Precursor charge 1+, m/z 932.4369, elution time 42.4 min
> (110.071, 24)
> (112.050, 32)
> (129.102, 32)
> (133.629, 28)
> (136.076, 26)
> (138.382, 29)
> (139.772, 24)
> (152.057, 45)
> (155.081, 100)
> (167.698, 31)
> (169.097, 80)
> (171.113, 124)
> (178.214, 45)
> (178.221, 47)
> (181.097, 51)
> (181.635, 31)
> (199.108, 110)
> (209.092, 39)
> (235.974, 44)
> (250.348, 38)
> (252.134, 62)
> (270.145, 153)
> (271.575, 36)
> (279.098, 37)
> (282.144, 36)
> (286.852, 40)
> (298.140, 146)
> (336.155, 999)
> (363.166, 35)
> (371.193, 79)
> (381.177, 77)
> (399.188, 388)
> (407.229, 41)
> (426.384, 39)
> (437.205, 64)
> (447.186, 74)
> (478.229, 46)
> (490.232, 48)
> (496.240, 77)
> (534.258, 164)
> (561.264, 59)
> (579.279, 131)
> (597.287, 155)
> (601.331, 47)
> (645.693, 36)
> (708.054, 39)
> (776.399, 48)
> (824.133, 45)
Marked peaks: y3 (336.155); y4 (437.205); y5 (534.258); b2 (199.108); b3 (270.145); b4 (399.188); b5 (496.240); b6 (597.287); b4-H2O (381.177); b5-H2O (478.229); b6-H2O (579.279); a2 (171.113); a4 (371.193); internal-PG (155.081); internal-PA (169.097); internal-PAE (298.140); immonium Y (136.076)
Peptide call: TPAEPTPGY
Estimated probability: 99%
Calculated mass: 931.4287 Da; Mass error: +1.0 ppm; Share of listed intensity explained: 70%; Bond coverage: 5 of 8; From protein: Tuberin (TSC2, P49815); Residues whose order the peaks leave open: T1-P2, P7-Y9

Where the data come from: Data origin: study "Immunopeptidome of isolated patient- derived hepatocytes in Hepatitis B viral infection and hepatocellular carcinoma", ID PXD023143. Biological source: Homo sapiens. Conditions of this sample: extract: HLA-I bound peptides (immunoprecipitation). Prep note: protease digestion skipped. Which instrument and fragmentation? Orbitrap Fusion Lumos and HCD.